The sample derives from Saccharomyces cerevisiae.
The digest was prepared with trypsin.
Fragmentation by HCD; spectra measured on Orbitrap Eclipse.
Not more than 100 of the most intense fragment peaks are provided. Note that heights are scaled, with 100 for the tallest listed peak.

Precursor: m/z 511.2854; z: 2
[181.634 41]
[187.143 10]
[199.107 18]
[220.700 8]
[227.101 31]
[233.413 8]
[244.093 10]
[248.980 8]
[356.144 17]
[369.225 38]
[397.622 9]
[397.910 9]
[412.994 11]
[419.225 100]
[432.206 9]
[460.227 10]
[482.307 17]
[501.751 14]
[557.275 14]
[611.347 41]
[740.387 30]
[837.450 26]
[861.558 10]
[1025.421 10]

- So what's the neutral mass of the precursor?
  M = (m/z − 1.00728) × 2 = 1020.556 Da.

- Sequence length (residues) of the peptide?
  Residue count: 9.

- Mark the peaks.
  int PE-28 199.107
int PE 227.101
int PEE 356.144
y3 369.225
y7^2 419.225
y4 482.307
y5 611.347
y6 740.387
y7 837.450

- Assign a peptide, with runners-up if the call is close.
  1. LAPEEIPPR: 0.99

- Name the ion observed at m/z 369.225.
  The signal at m/z 369.225 corresponds to y3, namely the last 3 residues (PPR), charge 1+.